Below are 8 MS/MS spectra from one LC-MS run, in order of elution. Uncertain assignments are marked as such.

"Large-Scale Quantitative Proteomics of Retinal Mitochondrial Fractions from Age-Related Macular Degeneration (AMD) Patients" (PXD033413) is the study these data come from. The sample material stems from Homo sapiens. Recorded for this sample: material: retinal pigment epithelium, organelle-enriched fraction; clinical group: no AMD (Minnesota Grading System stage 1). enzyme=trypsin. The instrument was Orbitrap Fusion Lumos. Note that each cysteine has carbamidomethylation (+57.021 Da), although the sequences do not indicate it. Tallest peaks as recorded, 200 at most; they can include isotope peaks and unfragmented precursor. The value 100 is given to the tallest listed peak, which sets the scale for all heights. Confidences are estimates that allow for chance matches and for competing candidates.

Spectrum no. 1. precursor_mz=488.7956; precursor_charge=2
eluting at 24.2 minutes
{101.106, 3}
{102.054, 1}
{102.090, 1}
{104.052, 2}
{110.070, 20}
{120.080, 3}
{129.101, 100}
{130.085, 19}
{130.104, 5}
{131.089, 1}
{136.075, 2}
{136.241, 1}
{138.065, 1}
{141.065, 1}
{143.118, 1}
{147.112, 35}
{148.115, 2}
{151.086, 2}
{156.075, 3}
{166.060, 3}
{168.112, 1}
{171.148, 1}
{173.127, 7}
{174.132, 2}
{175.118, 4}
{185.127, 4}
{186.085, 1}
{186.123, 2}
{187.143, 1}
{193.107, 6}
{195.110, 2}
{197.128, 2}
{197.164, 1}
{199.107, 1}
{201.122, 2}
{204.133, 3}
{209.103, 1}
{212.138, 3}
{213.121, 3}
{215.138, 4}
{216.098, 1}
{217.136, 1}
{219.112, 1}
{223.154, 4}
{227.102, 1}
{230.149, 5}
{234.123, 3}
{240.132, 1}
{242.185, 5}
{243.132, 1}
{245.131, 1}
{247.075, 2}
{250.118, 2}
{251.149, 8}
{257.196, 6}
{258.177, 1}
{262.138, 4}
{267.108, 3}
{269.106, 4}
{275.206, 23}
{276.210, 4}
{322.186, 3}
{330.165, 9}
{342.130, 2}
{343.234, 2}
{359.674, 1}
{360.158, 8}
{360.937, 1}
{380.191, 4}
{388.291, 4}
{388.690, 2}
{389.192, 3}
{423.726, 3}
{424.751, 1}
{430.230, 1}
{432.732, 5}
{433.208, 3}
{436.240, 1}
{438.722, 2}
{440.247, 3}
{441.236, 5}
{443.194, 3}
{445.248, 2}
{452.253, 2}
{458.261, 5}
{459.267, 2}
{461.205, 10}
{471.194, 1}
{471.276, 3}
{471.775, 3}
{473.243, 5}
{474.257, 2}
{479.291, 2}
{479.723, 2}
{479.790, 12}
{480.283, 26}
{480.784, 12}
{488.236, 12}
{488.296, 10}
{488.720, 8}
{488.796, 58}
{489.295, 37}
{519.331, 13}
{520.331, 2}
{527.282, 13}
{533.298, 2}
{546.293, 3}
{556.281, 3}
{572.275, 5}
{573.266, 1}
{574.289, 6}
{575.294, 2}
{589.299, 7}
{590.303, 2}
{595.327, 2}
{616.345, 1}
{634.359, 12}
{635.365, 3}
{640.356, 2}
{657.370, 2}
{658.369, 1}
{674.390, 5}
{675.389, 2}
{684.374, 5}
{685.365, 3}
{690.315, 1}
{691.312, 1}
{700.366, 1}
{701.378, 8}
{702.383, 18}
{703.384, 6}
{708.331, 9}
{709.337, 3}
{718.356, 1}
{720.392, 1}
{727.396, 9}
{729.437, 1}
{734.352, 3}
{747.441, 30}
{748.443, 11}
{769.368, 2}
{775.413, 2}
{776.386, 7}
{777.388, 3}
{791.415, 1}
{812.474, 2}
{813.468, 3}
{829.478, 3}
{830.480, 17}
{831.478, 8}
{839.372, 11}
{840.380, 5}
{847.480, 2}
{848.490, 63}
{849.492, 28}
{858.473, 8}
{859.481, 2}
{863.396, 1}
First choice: KTLDMIKK - confident
Formula: C43H81N11O12S
Peak labels: y1 (147.112), y2 (275.206), y3 (388.291), y4 (519.331), y5 (634.359), y6 (747.441), y7 (848.490), y7++ (424.751), b2 (230.149), b3 (343.234), b4 (458.261), b5 (589.299), b6 (702.383), b7 (830.480), y1-H2O (129.101), y1-NH3 (130.085), y2-H2O (257.196), y2-NH3 (258.177), y5-H2O (616.345), y6-H2O (729.437), b2-H2O (212.138), b2-NH3 (213.121), b4-H2O (440.247), b4-NH3 (441.236), b5-NH3 (572.275), b6-H2O (684.374), b6-NH3 (685.365), b7-H2O (812.474), a1 (101.106), a6 (674.390), precursor-H2O++ (479.790), precursor-NH3++ (480.283), precursor++ (488.796), TL-CO internal (187.143), TL-H2O internal (197.128), TL internal (215.138), MI-CO internal (217.136), IK internal (242.185), MI internal (245.131), DM internal (247.075), TLD internal (330.165), LDM internal (360.158), TLDM internal (461.205), LDMI internal (473.243), immonium M (104.052), y1-H2O isotope (130.104), y1-NH3 isotope (131.089), y1 isotope (148.115), y2 isotope (276.210), b4 isotope (459.267), precursor-NH3++ isotope (480.784), precursor++ isotope (489.295), y4 isotope (520.331), b5 isotope (590.303), y5 isotope (635.365), a6 isotope (675.389), b6 isotope (703.384), y6 isotope (748.443), b7 isotope (831.478), y7 isotope (849.492)

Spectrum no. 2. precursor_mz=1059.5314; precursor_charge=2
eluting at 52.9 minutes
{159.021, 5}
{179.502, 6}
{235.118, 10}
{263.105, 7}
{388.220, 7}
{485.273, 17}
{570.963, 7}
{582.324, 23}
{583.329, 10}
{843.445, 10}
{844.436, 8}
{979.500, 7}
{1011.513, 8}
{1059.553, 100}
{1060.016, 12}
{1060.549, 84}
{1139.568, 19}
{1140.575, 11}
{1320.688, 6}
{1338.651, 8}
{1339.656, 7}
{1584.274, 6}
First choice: DFVAPHLAQPTGSQSPPPGSK - fairly confident
Formula: C94H144N26O30 | From protein: FAST kinase domain-containing protein 4 (TBRG4, Q969Z0)
Peak labels: y4 (388.220), y5 (485.273), y6 (582.324), y12 (1139.568), y14 (1338.651), y17++ (843.445), b2 (263.105), b9 (979.500), PH internal (235.118), y6 isotope (583.329), y12 isotope (1140.575), y14 isotope (1339.656)

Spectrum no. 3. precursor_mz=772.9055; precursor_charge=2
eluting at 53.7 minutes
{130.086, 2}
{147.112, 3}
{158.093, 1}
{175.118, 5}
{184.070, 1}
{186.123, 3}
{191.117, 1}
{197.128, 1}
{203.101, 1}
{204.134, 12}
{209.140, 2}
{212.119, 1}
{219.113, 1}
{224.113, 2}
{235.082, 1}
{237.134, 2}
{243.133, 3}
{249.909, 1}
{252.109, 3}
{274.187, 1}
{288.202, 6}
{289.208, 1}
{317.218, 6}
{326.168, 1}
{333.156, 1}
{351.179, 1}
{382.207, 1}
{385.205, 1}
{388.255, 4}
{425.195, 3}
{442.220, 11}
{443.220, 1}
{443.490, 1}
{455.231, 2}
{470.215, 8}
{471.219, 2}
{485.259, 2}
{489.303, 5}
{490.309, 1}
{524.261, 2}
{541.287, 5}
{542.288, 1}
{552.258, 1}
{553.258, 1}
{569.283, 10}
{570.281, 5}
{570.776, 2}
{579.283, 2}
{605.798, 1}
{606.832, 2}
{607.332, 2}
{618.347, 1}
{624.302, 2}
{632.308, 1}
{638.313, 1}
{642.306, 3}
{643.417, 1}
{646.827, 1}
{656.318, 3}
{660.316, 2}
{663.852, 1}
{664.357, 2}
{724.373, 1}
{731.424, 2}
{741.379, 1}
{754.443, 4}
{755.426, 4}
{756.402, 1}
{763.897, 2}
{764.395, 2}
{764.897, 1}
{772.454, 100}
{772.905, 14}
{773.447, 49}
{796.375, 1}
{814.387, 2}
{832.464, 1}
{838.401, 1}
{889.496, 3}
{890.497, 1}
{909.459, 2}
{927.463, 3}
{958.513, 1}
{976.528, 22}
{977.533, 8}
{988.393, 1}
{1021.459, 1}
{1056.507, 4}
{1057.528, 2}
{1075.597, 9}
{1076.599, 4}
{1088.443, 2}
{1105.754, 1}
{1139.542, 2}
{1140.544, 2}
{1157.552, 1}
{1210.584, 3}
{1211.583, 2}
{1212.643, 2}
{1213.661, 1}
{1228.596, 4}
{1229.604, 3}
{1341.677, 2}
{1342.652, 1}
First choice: FANHVSGTLETALGK - confident
Formula: C68H109N19O22 | From protein: Gasdermin-E (GSDME, O60443)
Peak labels: y1 (147.112), y2 (204.134), y3 (317.218), y4 (388.255), y5 (489.303), y6 (618.347), y7 (731.424), y9 (889.496), y10 (976.528), y11 (1075.597), y12 (1212.643), y12++ (606.832), y13++ (663.852), b2 (219.113), b3 (333.156), b4 (470.215), b5 (569.283), b6 (656.318), b8 (814.387), b9 (927.463), b10 (1056.507), b11 (1157.552), b11++ (579.283), b12 (1228.596), b13 (1341.677), y1-NH3 (130.086), y2-H2O (186.123), y10-H2O (958.513), b5-NH3 (552.258), b8-H2O (796.375), b9-H2O (909.459), b9-H2O++ (455.231), b11-H2O (1139.542), b12-H2O (1210.584), b12-H2O++ (605.798), a2 (191.117), a4 (442.220), a5 (541.287), precursor-H2O++ (763.897), precursor-NH3++ (764.395), precursor++ (772.905), HV-CO internal (209.140), NH-CO internal (224.113), HV internal (237.134), LE internal (243.133), NH internal (252.109), NHV internal (351.179), a4 isotope (443.220), b4 isotope (471.219), y5 isotope (490.309), a5 isotope (542.288), b5 isotope (570.281), y12++ isotope (607.332), precursor-NH3++ isotope (764.897), y9 isotope (890.497), y10 isotope (977.533), y11 isotope (1076.599), b11-H2O isotope (1140.544), b12-H2O isotope (1211.583), b12 isotope (1229.604)

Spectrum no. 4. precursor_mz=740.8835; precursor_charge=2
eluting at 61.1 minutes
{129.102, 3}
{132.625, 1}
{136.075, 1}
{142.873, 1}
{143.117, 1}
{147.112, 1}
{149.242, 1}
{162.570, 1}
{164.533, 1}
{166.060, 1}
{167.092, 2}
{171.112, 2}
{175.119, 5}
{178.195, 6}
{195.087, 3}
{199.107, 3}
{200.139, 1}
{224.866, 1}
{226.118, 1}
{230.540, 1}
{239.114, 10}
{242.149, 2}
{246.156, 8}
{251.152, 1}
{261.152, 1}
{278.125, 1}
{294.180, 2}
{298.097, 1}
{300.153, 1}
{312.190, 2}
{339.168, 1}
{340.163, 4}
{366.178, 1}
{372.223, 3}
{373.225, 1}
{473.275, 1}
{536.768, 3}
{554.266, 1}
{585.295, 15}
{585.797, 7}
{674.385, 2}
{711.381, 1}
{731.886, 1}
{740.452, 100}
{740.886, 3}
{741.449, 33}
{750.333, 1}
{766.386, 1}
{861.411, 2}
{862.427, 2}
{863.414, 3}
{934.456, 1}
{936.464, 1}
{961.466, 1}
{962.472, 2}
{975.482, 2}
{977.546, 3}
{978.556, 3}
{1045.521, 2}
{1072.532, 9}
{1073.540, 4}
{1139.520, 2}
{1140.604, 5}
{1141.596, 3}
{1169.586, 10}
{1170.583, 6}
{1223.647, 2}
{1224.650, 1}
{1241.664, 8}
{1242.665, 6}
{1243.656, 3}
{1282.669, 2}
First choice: TPLPPGEDVIASER - fairly confident
Formula: C64H105N17O23 | From protein: Trafficking protein particle complex subunit 11 (TRAPPC11, Q7Z392)
Peak labels: y1 (175.119), y6 (674.385), y9 (975.482), y10 (1072.532), y10++ (536.768), y11 (1169.586), y11++ (585.295), y12 (1282.669), b2 (199.107), b3 (312.190), b3-H2O (294.180), a2 (171.112), precursor-H2O++ (731.886), precursor++ (740.886), y11++ isotope (585.797), y10 isotope (1073.540), y11 isotope (1170.583)

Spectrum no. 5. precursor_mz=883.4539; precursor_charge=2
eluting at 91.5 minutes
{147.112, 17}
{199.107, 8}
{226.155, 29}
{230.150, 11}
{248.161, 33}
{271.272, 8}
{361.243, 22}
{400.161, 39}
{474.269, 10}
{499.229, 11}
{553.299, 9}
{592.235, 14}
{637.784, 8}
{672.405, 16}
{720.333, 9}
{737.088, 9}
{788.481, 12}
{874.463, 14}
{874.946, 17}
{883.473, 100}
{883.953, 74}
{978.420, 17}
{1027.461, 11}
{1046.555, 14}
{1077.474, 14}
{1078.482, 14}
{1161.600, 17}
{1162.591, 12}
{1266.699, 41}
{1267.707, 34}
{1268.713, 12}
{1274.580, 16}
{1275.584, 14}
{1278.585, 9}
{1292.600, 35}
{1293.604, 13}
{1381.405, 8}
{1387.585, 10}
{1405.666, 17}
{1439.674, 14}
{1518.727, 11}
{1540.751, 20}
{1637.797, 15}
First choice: KPTFMDEEVQSILTK - confident
Formula: C78H128N18O26S | From protein: Small ribosomal subunit protein mS22 (MRPS22, P82650)
Peak labels: y1 (147.112), y2 (248.161), y3 (361.243), y7 (788.481), y9 (1046.555), y10 (1161.600), y13 (1540.751), y14 (1637.797), b2 (226.155), b4 (474.269), b6 (720.333), b8 (978.420), b9 (1077.474), b11 (1292.600), b12 (1405.666), b13 (1518.727), y2-H2O (230.150), y6-NH3 (672.405), b11-H2O (1274.580), b11-H2O++ (637.784), precursor-H2O++ (874.463), precursor-NH3++ (874.946), PT internal (199.107), b9 isotope (1078.482), b11-H2O isotope (1275.584), b11 isotope (1293.604)

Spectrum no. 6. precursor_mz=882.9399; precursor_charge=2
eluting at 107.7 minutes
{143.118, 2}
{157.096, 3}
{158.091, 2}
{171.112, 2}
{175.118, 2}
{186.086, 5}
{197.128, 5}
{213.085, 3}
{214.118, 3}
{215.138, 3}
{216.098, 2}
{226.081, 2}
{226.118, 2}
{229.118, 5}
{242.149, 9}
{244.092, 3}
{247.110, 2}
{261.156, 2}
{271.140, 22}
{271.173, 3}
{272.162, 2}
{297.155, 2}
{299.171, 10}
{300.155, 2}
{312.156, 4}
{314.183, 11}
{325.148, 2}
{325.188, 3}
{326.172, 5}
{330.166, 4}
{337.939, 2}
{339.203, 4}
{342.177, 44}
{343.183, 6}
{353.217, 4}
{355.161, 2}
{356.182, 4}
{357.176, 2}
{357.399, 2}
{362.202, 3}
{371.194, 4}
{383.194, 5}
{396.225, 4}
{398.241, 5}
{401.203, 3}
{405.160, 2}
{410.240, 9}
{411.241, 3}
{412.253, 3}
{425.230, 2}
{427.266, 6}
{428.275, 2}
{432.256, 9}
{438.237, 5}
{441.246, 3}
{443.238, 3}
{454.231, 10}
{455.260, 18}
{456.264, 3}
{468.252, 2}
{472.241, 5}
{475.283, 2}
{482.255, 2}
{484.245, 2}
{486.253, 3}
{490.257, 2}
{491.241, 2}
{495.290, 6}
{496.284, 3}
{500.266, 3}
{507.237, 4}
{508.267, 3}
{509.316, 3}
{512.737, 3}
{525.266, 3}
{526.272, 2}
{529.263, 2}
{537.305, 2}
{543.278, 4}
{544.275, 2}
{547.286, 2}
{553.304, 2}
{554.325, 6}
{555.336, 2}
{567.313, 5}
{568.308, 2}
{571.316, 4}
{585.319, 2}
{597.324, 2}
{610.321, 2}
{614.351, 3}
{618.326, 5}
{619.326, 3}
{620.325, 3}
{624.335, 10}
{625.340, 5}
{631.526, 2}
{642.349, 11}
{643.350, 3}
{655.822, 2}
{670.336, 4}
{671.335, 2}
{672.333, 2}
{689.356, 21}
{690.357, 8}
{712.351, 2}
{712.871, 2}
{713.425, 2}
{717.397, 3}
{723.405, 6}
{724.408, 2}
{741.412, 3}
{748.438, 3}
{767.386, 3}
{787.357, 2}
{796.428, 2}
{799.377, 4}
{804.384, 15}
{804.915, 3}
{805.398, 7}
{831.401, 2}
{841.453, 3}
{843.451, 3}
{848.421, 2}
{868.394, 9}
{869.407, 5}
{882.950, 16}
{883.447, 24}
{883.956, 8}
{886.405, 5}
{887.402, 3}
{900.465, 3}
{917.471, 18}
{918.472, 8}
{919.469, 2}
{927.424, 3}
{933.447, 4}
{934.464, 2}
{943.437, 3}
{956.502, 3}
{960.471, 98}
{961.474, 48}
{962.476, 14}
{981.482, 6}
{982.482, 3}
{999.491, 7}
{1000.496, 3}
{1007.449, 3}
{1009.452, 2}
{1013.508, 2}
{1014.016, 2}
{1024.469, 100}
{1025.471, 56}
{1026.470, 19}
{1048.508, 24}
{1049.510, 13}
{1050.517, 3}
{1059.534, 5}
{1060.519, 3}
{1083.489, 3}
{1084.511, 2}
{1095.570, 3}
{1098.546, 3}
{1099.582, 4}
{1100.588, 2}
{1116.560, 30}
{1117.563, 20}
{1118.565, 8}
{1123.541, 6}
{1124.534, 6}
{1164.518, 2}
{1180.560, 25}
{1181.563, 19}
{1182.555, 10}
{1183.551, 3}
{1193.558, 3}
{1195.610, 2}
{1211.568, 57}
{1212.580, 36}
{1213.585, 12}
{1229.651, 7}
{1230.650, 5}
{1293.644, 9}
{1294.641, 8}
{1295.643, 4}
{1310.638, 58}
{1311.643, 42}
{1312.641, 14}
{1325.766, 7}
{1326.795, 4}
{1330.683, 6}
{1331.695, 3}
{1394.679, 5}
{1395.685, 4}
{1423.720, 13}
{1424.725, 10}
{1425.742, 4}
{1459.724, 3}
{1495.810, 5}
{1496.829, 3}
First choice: AAVETLGVPCFLGGM(ox)AR - confident
Formula: C76H125N21O23S2 | From protein: 2-hydroxyacyl-CoA lyase 2 (ILVBL, A1L0T0)
Peak labels: y1 (175.118), y5 (507.237), y6 (620.325), y7 (767.386), y8 (927.424), y9 (1024.469), y9++ (512.737), y10 (1123.541), y11 (1180.560), y12 (1293.644), y13 (1394.679), b3 (242.149), b4 (371.194), b5 (472.241), b6 (585.319), b7 (642.349), b8 (741.412), y1-NH3 (158.091), y5-CH4SO (443.238), y9-CH4SO (960.471), y9-NH3 (1007.449), y10-CH4SO (1059.534), y11-CH4SO (1116.560), y12-CH4SO (1229.651), b5-H2O (454.231), b6-H2O (567.313), b7-H2O (624.335), b8-H2O (723.405), a7 (614.351), TLG internal (272.162), AVE internal (300.155), VET-H2O internal (312.156), VET internal (330.166), AVET internal (401.203), PCF internal (405.160), b7-H2O isotope (625.340), b7 isotope (643.350), b8-H2O isotope (724.408), y9-CH4SO isotope (961.474), y9-CH4SO 2nd isotope (962.476), y9 isotope (1025.471), y9 2nd isotope (1026.470), y11-CH4SO isotope (1117.563), y11-CH4SO 2nd isotope (1118.565), y11 isotope (1181.563), y12-CH4SO isotope (1230.650), y12 isotope (1294.641), y12 2nd isotope (1295.643), y13 isotope (1395.685)
Probable co-eluting peptide: GVNAIVYMIDAADREK, charge 2, m/z 882.95; its peaks: b2 (157.096), b3 (271.140), b4 (342.177), y3 (432.256), b5 (455.260), y4 (547.286), y6 (689.356), b7 (717.397), y7 (804.384), y8 (917.471), y9 (1048.508), y10 (1211.568), y11 (1310.638), y12 (1423.720)

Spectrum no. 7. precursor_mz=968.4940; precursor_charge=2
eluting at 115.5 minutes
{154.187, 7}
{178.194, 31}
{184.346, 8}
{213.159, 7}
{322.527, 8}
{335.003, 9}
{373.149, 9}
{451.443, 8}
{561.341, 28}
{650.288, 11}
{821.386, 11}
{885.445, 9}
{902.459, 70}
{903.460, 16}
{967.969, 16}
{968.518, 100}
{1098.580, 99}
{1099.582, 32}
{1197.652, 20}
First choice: VFNGASYVPVPEDGPFLK - tentative
Peak labels: y5 (561.341), y8 (902.459), y10 (1098.580), y11 (1197.652), y8-NH3 (885.445), b8-NH3 (821.386), y8 isotope (903.460), y10 isotope (1099.582)

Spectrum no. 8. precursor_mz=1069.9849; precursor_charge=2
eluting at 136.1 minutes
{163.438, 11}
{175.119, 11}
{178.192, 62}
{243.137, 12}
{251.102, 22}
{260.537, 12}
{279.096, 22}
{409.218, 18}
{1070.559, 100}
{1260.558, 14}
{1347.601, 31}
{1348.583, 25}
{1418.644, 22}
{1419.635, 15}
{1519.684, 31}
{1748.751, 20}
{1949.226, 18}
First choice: DYLDLTASNNFFVDDYAR - fairly confident
Formula: C96H135N23O33 | From protein: UDP-glucose:glycoprotein glucosyltransferase 1 (UGGT1, Q9NYU2)
Peak labels: y1 (175.119), y3 (409.218), y10 (1260.558), y11 (1347.601), y12 (1418.644), y13 (1519.684), b2 (279.096), a2 (251.102)